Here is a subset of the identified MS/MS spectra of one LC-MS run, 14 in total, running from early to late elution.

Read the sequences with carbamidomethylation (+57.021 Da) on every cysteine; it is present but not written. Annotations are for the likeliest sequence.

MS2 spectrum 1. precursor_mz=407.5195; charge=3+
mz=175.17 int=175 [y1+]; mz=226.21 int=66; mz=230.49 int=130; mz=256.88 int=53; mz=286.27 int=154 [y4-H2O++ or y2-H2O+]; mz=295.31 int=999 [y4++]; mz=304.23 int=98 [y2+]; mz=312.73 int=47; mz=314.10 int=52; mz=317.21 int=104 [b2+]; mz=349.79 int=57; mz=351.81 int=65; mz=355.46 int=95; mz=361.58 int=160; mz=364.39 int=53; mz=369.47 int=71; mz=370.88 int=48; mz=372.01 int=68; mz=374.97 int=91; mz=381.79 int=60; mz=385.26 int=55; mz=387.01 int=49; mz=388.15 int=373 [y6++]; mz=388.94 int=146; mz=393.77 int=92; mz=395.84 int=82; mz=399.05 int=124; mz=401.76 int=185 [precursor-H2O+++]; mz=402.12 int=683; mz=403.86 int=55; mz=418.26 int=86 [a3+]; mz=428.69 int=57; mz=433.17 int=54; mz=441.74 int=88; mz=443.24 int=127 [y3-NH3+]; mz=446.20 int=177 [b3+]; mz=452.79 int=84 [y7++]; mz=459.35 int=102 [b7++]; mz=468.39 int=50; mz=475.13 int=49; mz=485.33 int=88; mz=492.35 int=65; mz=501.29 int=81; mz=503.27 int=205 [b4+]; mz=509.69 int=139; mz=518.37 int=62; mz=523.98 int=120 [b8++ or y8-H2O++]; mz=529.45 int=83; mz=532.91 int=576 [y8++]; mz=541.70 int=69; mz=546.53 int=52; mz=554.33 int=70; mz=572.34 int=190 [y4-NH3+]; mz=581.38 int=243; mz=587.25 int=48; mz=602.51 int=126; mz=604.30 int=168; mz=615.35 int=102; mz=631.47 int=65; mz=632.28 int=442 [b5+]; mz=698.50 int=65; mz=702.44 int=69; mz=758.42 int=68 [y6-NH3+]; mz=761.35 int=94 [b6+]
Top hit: RCEGEERER
Est. probability: 99%
Next best: n/a
Theoretical neutral mass: 1219.5364 Da | Bonds covered: 8 of 8 | Protein's organism: Pogona vitticeps | Measured neutral mass: 1219.537 Da

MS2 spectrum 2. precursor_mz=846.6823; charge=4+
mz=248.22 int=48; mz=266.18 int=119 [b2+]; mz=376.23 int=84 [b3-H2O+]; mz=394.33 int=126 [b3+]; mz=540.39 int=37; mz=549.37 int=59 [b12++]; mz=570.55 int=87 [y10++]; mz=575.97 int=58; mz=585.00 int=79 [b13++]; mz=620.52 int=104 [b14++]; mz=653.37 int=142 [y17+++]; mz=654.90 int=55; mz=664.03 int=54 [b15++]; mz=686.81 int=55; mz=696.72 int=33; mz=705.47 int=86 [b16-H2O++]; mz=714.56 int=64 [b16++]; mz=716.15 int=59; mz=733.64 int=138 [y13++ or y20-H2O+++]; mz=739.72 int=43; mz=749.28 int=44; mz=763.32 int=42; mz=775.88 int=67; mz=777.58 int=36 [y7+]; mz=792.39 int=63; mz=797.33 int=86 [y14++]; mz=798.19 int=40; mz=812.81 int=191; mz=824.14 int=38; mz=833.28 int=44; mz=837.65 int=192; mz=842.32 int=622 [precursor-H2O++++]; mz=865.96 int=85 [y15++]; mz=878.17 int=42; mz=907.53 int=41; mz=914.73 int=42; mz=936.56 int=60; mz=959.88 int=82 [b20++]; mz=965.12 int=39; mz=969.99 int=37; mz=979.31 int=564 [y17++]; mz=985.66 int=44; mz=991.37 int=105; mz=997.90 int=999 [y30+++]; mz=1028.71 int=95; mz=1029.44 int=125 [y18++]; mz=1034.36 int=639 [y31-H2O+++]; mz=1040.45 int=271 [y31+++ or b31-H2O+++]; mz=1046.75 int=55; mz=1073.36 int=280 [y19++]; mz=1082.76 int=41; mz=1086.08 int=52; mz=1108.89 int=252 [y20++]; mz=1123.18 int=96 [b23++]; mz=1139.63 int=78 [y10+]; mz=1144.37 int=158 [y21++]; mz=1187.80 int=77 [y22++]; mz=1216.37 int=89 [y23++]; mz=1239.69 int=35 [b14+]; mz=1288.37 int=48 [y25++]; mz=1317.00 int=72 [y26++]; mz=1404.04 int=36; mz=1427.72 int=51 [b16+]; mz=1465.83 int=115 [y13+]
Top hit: HKQPSSSGGSGSAASTPEHKPTKPQHAQKTTTK
Est. probability: 99%
Next best: n/a
Theoretical neutral mass: 3382.6978 Da | Bonds covered: 16 of 32 | Protein's organism: Pogona vitticeps | Measured neutral mass: 3382.700 Da

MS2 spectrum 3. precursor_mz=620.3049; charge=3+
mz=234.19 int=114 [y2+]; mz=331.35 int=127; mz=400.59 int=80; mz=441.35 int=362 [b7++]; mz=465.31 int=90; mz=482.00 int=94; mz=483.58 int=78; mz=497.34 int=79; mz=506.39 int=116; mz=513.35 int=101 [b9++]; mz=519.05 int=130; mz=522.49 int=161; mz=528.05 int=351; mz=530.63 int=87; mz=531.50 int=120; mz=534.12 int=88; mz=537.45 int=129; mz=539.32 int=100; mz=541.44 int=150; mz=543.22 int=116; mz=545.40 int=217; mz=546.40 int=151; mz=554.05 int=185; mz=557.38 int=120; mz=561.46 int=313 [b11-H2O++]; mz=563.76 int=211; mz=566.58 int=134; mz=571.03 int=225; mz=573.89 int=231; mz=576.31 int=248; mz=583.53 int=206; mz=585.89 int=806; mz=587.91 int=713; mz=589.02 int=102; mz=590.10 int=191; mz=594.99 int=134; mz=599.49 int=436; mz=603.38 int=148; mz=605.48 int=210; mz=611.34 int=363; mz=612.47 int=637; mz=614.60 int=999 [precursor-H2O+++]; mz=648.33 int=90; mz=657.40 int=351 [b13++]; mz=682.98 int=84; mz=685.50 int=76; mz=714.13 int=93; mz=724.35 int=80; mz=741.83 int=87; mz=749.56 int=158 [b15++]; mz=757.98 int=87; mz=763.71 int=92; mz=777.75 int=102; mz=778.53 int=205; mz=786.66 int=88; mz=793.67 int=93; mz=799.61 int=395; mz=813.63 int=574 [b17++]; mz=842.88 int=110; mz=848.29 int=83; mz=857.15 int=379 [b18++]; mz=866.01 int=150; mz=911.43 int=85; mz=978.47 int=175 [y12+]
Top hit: RVQRPEDGSGGSSPSGASK
Est. probability: 90%
Next best: n/a
Theoretical neutral mass: 1857.8929 Da | Bonds covered: 6 of 18 | Protein's organism: Pogona vitticeps | Measured neutral mass: 1857.893 Da

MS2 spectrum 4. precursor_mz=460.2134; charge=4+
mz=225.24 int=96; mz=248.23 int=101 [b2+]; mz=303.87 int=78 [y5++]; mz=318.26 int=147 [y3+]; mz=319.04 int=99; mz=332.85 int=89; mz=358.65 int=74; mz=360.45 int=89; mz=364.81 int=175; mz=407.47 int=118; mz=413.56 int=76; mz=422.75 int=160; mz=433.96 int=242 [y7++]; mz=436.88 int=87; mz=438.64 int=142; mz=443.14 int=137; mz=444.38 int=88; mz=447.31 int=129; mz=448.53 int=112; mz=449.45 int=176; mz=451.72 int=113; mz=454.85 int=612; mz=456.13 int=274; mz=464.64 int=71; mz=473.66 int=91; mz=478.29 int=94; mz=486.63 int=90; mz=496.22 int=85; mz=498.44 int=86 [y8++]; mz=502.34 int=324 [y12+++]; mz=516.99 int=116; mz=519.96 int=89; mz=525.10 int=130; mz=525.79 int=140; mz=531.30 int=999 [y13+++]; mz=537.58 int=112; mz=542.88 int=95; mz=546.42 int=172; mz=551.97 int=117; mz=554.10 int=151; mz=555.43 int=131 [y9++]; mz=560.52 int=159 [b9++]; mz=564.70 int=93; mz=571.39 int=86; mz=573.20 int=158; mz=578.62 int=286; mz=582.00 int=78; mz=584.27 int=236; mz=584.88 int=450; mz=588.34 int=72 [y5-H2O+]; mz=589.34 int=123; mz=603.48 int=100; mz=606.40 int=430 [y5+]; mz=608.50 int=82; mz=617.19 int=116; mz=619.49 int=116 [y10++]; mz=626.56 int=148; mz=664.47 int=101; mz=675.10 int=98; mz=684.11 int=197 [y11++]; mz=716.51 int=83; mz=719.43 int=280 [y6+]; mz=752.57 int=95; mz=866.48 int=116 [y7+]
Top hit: SCSHEKNEFLCKNGK
Est. probability: 99%
Next best: n/a
Theoretical neutral mass: 1836.8247 Da | Bonds covered: 10 of 14 | Protein's organism: Pogona vitticeps | Measured neutral mass: 1836.824 Da

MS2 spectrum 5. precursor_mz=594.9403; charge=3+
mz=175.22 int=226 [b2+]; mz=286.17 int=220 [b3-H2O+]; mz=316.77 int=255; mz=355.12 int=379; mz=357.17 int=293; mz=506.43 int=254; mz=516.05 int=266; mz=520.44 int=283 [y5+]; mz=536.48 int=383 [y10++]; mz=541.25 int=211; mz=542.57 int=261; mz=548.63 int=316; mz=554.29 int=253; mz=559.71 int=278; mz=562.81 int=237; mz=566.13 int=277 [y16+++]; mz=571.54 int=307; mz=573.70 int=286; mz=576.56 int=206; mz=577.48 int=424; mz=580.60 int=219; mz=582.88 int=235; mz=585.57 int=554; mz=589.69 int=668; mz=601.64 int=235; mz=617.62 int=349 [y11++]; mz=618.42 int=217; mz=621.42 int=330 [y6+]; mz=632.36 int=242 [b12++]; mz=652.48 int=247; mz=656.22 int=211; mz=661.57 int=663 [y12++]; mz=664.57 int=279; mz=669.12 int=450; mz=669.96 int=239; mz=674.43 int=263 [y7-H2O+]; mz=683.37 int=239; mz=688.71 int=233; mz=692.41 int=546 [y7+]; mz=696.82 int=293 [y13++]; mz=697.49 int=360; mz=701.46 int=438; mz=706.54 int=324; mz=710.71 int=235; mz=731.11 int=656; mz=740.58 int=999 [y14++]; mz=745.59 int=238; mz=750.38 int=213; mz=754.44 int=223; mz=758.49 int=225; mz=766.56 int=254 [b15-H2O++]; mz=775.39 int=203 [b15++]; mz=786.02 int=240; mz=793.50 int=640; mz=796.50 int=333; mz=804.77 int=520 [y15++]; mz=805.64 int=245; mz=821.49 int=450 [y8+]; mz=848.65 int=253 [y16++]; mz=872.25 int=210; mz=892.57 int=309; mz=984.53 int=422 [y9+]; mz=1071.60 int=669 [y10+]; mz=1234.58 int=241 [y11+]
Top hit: SSESASYSYEATGKTSK
Est. probability: 99%
Next best: n/a
Theoretical neutral mass: 1781.7956 Da | Bonds covered: 13 of 16 | Protein's organism: Pogona vitticeps | Measured neutral mass: 1781.799 Da

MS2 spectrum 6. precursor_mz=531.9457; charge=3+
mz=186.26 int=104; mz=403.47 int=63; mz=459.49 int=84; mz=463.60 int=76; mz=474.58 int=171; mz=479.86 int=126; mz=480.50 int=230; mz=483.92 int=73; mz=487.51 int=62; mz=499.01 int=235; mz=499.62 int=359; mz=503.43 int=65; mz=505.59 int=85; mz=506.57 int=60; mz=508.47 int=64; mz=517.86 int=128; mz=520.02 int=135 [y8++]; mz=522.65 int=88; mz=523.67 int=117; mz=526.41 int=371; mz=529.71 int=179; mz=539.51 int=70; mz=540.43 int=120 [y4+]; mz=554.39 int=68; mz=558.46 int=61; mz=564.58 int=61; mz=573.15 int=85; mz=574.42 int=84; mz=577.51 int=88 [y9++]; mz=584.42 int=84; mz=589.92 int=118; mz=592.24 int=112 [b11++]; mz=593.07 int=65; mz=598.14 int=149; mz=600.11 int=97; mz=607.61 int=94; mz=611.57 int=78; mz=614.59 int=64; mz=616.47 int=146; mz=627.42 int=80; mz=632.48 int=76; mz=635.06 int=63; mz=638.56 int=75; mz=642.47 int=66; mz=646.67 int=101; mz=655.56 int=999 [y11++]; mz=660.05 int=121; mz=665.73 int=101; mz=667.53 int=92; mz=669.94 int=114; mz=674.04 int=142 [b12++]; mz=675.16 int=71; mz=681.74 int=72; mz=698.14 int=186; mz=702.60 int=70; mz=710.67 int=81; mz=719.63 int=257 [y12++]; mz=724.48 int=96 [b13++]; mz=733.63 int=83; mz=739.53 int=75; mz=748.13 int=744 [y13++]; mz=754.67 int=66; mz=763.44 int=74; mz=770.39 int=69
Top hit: VGKGVDRVQDEYTK
Est. probability: 99%
Next best: n/a
Theoretical neutral mass: 1592.8158 Da | Bonds covered: 9 of 13 | Protein's organism: Pogona vitticeps | Measured neutral mass: 1592.815 Da

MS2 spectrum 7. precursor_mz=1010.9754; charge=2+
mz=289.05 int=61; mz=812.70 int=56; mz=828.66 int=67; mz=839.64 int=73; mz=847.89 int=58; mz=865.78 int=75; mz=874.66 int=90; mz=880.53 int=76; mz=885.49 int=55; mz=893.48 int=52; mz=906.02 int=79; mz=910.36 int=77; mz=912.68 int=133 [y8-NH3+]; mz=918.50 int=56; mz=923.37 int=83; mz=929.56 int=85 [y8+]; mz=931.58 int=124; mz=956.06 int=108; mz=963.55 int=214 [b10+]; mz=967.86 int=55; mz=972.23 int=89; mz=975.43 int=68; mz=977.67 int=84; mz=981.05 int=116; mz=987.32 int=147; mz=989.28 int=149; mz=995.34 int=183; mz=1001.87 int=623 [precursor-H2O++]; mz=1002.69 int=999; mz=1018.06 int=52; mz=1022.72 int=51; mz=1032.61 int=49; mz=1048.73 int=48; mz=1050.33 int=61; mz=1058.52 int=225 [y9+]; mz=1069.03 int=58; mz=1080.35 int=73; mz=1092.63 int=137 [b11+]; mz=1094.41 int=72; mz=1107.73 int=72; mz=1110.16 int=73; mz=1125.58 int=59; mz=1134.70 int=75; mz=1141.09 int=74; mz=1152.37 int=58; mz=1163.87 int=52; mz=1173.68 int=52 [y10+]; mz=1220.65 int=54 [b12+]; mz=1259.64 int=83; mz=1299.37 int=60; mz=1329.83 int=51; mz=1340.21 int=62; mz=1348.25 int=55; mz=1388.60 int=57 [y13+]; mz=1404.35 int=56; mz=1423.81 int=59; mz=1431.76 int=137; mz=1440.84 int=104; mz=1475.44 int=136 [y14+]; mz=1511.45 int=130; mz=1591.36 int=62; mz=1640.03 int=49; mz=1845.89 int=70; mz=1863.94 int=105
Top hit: RSQSSSGTGDEKQAGPWSR
Est. probability: 90%
Next best: n/a
Theoretical neutral mass: 2019.9358 Da | Bonds covered: 6 of 18 | Protein's organism: Pogona vitticeps | Measured neutral mass: 2019.936 Da

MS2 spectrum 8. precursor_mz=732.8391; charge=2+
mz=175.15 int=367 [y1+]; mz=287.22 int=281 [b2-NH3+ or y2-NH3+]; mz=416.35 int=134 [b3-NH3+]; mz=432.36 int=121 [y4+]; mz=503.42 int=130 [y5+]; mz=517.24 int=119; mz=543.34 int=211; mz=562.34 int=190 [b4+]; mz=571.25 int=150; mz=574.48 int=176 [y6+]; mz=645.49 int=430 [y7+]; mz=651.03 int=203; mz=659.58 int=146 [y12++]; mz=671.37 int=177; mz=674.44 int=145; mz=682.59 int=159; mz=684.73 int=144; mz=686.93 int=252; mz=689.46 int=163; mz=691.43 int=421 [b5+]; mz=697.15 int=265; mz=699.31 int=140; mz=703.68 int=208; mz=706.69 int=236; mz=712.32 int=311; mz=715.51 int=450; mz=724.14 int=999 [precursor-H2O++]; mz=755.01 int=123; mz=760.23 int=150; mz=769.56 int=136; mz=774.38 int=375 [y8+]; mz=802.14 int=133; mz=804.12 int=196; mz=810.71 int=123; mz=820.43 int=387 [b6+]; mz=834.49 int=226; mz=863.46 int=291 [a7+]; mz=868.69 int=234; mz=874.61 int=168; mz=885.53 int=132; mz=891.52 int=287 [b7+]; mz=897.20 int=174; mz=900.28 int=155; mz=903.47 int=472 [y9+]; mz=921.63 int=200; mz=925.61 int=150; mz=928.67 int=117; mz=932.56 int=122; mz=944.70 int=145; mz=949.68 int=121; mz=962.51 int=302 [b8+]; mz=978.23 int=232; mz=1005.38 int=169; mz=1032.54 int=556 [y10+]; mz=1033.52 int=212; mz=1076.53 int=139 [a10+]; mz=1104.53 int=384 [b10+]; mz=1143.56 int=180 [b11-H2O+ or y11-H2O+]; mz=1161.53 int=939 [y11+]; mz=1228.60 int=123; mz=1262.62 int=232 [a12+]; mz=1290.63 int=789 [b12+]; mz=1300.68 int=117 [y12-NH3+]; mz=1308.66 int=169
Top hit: FREEEEAAAAGER
Est. probability: 99%
Next best: n/a
Theoretical neutral mass: 1463.6641 Da | Bonds covered: 11 of 12 | Protein's organism: Pogona vitticeps | Measured neutral mass: 1463.664 Da

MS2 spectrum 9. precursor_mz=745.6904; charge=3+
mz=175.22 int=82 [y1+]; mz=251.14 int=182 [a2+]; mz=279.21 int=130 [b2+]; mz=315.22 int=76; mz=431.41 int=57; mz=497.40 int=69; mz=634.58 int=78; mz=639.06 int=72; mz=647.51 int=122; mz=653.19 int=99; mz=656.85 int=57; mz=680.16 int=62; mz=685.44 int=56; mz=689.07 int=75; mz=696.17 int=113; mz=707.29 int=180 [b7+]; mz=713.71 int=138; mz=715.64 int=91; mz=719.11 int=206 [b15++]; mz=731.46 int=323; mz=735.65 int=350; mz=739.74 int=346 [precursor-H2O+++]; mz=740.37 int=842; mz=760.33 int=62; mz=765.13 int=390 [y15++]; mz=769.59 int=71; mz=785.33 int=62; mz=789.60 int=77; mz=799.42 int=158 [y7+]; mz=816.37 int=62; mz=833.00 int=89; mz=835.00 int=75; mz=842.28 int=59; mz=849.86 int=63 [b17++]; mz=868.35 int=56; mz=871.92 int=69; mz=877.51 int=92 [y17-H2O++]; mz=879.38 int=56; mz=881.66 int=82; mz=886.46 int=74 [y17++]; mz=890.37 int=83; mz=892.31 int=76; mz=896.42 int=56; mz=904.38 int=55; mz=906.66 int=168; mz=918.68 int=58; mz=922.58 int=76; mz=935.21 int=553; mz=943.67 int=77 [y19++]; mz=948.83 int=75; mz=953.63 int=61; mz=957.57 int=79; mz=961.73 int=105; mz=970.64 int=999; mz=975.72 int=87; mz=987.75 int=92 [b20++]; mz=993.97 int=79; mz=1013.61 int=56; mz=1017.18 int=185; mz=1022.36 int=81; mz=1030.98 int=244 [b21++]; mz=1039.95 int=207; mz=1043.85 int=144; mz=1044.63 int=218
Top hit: MFAGGSRPSTGGSSRYVTSSSR
Est. probability: 90%
Next best: n/a
Theoretical neutral mass: 2234.0498 Da | Bonds covered: 8 of 21 | Protein's organism: Pogona vitticeps | Measured neutral mass: 2234.049 Da

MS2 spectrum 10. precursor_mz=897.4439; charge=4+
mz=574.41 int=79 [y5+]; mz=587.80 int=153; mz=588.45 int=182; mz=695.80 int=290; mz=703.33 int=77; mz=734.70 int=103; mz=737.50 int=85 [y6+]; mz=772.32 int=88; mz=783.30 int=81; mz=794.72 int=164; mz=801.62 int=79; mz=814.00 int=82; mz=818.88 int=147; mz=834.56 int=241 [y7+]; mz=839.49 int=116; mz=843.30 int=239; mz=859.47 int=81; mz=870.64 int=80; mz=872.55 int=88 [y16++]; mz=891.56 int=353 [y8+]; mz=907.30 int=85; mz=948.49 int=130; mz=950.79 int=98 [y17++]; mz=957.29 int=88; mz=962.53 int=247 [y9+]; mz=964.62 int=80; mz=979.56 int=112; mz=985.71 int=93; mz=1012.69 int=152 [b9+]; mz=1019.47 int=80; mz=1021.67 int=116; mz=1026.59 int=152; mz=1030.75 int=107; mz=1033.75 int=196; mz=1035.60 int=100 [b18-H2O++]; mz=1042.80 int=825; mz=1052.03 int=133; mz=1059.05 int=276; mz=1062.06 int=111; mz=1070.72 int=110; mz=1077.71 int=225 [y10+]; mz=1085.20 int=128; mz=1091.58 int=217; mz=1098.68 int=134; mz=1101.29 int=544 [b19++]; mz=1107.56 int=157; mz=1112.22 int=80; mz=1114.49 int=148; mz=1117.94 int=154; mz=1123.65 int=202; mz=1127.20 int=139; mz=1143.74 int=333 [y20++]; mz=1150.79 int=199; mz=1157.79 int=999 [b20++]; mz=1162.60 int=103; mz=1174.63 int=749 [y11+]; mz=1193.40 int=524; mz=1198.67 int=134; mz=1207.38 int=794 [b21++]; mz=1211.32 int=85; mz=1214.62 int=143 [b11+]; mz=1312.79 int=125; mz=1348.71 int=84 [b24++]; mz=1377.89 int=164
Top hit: AHSLNRYAVSDSEQERDELLVPDAGPYATVQR
Est. probability: 99%
Next best: n/a
Theoretical neutral mass: 3585.7448 Da | Bonds covered: 14 of 31 | Protein's organism: Pogona vitticeps | Measured neutral mass: 3585.746 Da

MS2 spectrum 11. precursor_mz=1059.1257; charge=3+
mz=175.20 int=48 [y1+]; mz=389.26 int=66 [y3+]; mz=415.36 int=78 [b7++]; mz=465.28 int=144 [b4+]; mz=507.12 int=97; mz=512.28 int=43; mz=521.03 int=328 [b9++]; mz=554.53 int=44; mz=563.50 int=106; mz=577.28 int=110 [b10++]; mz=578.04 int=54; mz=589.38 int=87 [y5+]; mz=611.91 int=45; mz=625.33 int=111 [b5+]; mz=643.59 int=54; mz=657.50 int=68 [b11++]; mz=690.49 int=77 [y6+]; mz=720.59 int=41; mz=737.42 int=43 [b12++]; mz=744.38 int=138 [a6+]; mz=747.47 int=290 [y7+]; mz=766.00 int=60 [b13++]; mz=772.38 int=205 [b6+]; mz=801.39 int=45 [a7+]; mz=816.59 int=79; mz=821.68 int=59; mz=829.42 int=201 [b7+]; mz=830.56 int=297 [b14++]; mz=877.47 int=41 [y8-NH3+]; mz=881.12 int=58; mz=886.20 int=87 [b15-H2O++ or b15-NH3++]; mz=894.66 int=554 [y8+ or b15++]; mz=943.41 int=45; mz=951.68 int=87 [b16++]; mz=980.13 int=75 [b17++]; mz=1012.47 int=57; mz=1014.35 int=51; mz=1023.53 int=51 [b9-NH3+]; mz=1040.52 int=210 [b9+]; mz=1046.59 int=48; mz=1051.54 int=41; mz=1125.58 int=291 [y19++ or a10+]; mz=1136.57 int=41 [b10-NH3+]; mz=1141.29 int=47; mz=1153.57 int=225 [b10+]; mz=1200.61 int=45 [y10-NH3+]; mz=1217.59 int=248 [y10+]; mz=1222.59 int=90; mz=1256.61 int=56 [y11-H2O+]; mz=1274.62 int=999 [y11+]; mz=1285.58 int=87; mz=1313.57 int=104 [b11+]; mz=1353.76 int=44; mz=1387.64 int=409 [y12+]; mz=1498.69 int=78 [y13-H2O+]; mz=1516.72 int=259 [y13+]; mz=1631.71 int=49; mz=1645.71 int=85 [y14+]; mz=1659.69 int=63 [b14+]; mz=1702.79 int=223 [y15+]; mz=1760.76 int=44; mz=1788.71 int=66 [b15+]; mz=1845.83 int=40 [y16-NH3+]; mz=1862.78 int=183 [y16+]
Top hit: NRGHCFGPNICCGEELGCYFGTAETLR
Est. probability: 99%
Next best: n/a
Theoretical neutral mass: 3174.3528 Da | Bonds covered: 18 of 26 | Protein's organism: Pogona vitticeps | Measured neutral mass: 3174.355 Da

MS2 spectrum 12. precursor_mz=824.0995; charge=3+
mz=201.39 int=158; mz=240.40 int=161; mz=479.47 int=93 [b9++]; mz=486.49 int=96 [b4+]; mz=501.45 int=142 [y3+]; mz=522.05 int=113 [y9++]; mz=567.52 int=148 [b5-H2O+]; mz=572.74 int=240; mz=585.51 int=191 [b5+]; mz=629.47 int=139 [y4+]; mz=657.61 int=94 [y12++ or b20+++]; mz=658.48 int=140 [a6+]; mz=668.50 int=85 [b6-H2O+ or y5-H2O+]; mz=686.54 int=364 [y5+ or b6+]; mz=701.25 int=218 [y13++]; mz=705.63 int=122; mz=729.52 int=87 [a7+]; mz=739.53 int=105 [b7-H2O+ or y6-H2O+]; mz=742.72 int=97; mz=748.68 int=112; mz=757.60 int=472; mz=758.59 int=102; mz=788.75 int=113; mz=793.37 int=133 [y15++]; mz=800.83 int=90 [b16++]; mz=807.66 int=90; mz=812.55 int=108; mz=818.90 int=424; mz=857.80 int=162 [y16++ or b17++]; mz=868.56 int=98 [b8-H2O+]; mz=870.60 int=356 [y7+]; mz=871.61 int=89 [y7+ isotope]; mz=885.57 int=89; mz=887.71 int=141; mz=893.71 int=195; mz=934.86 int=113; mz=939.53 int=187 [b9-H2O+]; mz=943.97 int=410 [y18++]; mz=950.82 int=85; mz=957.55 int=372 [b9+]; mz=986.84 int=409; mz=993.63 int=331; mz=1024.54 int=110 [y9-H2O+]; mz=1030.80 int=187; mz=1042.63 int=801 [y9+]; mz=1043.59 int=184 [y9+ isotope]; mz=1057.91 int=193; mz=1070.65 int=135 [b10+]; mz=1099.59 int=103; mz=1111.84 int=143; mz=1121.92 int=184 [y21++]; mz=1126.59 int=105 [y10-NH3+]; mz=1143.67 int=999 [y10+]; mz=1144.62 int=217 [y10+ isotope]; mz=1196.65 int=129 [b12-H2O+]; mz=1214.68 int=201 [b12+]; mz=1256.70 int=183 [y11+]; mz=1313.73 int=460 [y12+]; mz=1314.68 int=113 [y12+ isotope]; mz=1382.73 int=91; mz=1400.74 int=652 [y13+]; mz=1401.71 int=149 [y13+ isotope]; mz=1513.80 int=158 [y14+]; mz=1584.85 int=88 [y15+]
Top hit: EVEKVTAEALSGLTGDLAGKYYR
Est. probability: 99%
Next best: n/a
Theoretical neutral mass: 2469.2751 Da | Bonds covered: 13 of 22 | Protein's organism: Pogona vitticeps | Measured neutral mass: 2469.277 Da

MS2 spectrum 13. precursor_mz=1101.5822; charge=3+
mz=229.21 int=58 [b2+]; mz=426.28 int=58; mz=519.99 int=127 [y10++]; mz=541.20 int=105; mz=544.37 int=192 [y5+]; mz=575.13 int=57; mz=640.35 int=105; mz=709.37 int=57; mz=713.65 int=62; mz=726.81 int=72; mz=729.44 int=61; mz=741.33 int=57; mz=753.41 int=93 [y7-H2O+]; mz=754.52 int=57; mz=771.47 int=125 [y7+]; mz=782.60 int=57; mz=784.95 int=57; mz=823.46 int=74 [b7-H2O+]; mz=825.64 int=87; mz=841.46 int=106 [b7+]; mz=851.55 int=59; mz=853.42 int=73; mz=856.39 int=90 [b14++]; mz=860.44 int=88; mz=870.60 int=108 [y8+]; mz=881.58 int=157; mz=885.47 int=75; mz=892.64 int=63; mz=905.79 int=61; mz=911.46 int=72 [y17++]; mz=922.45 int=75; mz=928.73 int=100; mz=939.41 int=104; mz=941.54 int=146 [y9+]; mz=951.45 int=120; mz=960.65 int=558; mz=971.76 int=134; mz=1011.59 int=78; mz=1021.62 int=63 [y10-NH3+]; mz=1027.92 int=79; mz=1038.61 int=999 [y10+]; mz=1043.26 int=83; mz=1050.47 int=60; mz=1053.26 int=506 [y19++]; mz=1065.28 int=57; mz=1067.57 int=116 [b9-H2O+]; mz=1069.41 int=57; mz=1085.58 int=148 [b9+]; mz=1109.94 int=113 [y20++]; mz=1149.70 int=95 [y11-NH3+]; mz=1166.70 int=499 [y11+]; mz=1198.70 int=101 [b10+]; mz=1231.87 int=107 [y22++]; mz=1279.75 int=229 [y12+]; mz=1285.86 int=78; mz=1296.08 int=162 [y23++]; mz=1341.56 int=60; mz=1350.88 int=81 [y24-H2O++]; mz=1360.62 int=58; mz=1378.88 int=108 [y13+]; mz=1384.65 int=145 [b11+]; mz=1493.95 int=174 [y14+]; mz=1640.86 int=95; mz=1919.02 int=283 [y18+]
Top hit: VELNEQQMLLWPNDVDVLQPAVNLPKGSR
Est. probability: 99%
Next best: n/a
Theoretical neutral mass: 3301.7129 Da | Bonds covered: 17 of 28 | Protein's organism: Pogona vitticeps | Measured neutral mass: 3301.725 Da

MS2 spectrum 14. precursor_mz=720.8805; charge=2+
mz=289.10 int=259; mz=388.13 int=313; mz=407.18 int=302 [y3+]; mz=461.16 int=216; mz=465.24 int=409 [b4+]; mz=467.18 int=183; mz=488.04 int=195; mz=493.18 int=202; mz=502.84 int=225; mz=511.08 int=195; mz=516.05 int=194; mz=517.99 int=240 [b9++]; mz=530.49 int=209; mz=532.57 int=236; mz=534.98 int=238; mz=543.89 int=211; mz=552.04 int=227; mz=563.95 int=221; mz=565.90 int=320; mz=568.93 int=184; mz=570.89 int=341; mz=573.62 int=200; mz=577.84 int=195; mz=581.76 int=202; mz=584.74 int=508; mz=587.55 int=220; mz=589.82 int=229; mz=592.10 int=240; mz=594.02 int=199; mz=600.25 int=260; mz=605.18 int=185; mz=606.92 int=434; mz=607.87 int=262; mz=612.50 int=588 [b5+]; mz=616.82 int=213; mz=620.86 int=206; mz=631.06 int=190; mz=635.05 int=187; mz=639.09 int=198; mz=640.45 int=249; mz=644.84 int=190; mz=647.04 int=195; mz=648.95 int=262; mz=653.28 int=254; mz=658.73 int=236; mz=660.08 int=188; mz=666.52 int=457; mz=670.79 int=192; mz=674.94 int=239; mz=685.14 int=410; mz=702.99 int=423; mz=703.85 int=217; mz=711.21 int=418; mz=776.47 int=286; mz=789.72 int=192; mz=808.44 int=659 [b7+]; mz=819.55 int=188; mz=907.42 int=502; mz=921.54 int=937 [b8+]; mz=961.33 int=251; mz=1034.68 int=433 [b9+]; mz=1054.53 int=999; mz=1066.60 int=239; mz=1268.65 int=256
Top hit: IHVDFPVIICEV
Est. probability: 90%
Next best: n/a
Theoretical neutral mass: 1439.7483 Da | Bonds covered: 5 of 11 | Protein's organism: Pogona vitticeps | Measured neutral mass: 1439.746 Da

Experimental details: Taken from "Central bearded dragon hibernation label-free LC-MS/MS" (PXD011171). Sample organism: Pogona vitticeps. The proteins had been digested by trypsin. Spectra were acquired on Orbitrap Fusion Lumos. Fragment tolerance: 0.5 m/z.